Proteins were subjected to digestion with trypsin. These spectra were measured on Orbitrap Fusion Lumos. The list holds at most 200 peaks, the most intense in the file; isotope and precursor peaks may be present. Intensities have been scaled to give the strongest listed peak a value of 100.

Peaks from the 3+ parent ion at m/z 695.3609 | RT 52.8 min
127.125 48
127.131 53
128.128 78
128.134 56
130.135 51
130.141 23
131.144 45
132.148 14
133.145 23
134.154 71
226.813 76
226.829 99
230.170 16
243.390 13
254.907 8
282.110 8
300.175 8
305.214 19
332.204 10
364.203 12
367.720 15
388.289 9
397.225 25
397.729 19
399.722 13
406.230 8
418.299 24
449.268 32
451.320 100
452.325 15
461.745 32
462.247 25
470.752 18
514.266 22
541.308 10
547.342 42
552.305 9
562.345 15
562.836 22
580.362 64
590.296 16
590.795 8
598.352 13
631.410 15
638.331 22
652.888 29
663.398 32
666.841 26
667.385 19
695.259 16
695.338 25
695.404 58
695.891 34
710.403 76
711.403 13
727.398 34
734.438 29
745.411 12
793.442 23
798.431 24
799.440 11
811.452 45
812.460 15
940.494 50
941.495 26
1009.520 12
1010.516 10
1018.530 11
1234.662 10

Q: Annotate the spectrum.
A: y1 451.320, y2 580.362, y3 727.398, y3++ 364.203, y4 798.431, y4++ 399.722, b1 418.299, b2 547.342, b3 710.403, b4 811.452, b5 940.494, y2-H2O 562.345, y3-CH4SO 663.398, y3-CH4SO++ 332.204, y4-CH4SO 734.438, y4-CH4SO++ 367.720, b4-H2O 793.442, b6-H2O 1009.520, tag ion 305.214, reporter 127.125, reporter 127.131, reporter 128.128, reporter 128.134, reporter 130.135, reporter 130.141, reporter 131.144, reporter 132.148, reporter 133.145, reporter 134.154, y1 13C 452.325, b3 13C 711.403, y4 13C 799.440, b4 13C 812.460, b5 13C 941.495, b6-H2O 13C 1010.516

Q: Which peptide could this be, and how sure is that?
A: (tmtpro)-IEYTESTSAAM(ox)EK(tmtpro)
Confidence in the match: 99%

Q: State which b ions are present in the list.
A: b1, b2, b3, b4 and b5.

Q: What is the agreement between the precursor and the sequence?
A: The m/z calculates to 695.3620, so the error is -1.5 ppm.

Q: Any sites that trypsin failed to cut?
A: No site was missed.

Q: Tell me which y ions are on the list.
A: y1, y2, y3 and y4.